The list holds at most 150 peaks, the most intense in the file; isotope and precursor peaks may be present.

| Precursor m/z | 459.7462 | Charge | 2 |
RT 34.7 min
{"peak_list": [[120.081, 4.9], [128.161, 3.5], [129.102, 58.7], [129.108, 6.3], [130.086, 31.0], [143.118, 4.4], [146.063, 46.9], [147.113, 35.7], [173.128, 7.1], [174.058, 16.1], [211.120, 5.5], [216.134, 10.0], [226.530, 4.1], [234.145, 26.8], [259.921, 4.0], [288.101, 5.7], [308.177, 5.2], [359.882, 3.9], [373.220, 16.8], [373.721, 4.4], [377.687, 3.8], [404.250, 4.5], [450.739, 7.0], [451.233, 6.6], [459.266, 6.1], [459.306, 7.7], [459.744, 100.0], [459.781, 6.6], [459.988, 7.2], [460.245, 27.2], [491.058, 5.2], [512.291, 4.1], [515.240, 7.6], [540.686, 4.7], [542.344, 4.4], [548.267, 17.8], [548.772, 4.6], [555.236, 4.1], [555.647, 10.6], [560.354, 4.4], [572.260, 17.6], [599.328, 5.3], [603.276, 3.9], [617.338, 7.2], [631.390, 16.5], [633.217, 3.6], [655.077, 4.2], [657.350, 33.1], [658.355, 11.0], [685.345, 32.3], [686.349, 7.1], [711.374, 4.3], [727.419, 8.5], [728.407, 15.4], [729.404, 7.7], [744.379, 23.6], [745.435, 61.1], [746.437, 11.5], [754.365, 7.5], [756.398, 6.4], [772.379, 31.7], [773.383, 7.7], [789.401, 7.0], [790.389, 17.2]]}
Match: [+42.0106]-MNARGLSK
Est. probability: 0.99
Alternatives: none close
PTMs: acetylation on the N-terminus
Molecular formula: C37H67N13O12S
Monoisotopic mass: 917.4753 Da
Precursor error: +2.8 ppm
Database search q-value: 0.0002
From protein: U2 snRNP-associated SURP motif-containing protein isoform X1 (LOC113501834, A0A7E5WES7)
Residues: 1-8
Observed mass: 917.478 Da
Order not shown by the fragments: none
Peak annotations: 147.113 y1, 234.145 y2, 404.250 y4, 560.354 y5, 631.390 y6, 745.435 y7, 373.220 y7^2, 174.058 b1, 288.101 b2, 515.240 b4, 572.260 b5, 685.345 b6, 772.379 b7, 129.102 y1-H2O, 130.086 y1-NH3, 216.134 y2-H2O, 542.344 y5-H2O, 727.419 y7-H2O, 728.407 y7-NH3, 555.236 b5-NH3, 754.365 b7-H2O, 377.687 b7-H2O^2, 146.063 a1, 657.350 a6, 744.379 a7, 450.739 precursor-H2O^2, 451.233 precursor-NH3^2, 459.744 precursor^2, 373.721 y7^2 isotope, 460.245 precursor^2 isotope, 658.355 a6 isotope, 686.349 b6 isotope, 729.404 y7-NH3 isotope, 746.437 y7 isotope, 773.383 b7 isotope

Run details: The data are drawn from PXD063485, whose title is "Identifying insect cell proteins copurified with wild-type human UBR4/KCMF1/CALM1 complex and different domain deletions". Sample: Trichoplusia ni. The sample: strain: High Five cells; material: purified recombinant human UBR4/KCMF1/CALM1 complex with copurified insect proteins; extract: HisTrap affinity and size-exclusion purification. Peptides were produced with trypsin as the protease. Instrument: Orbitrap Exploris 480 (fragmentation by HCD).